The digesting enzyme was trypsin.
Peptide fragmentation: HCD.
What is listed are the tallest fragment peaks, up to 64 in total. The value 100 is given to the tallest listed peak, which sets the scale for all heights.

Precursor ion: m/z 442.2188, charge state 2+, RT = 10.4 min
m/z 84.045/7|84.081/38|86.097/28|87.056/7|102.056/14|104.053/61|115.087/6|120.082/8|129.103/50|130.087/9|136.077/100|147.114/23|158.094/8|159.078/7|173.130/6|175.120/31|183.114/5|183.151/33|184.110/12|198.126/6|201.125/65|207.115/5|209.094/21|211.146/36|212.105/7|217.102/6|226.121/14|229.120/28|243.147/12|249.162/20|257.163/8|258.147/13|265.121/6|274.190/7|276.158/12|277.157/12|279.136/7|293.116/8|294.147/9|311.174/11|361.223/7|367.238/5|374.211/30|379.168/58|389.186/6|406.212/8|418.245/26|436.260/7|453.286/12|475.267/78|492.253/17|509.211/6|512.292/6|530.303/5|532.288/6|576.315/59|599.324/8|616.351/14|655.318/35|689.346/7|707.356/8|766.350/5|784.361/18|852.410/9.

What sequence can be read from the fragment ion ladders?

The precursor ion at m/z 442.2188 carries charge 2+, so its neutral mass is 882.423 Da.

y ladder as read from the C-terminus, with water plus a proton (19.018) as the base:
y1 147.114: +128.096 = K
y2 276.158: +129.044 = E
y3 379.168: +103.010 = C
y4 492.253: +113.085 = L/I
y5 655.318: +163.065 = Y
y6 784.361: +129.043 = E
Step from the final y ion to the whole peptide (MH+): 99.07 = V

The match is VEYICEK (calculated mass 882.416 Da). These steps cannot tell L from I.

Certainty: 99%
Fragment annotation:
84.045 imm E-H2O
84.081 imm K-NH3
86.097 imm L/I
102.056 imm E
129.103 y1-H2O
130.087 y1-NH3
136.077 imm Y
147.114 y1
201.125 a2
229.120 b2
258.147 y2-H2O
276.158 y2
379.168 y3
492.253 y4
509.211 internal EYIC
655.318 y5
766.350 y6-H2O
784.361 y6